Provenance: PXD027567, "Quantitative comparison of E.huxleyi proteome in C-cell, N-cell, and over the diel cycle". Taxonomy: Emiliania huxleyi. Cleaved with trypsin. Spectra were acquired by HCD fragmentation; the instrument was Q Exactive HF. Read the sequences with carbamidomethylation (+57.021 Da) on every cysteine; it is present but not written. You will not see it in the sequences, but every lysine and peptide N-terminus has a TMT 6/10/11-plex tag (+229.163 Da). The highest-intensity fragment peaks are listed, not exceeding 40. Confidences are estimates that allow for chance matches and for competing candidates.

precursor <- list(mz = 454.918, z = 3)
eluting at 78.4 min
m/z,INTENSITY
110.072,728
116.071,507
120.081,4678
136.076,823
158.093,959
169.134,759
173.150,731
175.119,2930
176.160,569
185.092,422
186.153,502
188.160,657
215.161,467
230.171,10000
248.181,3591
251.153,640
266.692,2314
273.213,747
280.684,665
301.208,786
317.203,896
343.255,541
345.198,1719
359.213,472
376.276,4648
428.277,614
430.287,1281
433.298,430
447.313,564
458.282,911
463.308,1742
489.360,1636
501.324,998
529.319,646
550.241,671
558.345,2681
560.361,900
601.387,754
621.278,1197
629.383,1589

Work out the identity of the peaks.
y1-NH3 158.093, y1 175.119, intact tag 230.171, b1 317.203, b2 430.287, b3 501.324, y4 550.241, b4 558.345, a5 601.387, y5 621.278, b5 629.383

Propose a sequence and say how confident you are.
SLAGAIANCTR
Reliability: firm

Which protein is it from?
Stage V sporulation protein S (EMIHUDRAFT_370690, R1BYH0), residues 147 to 157.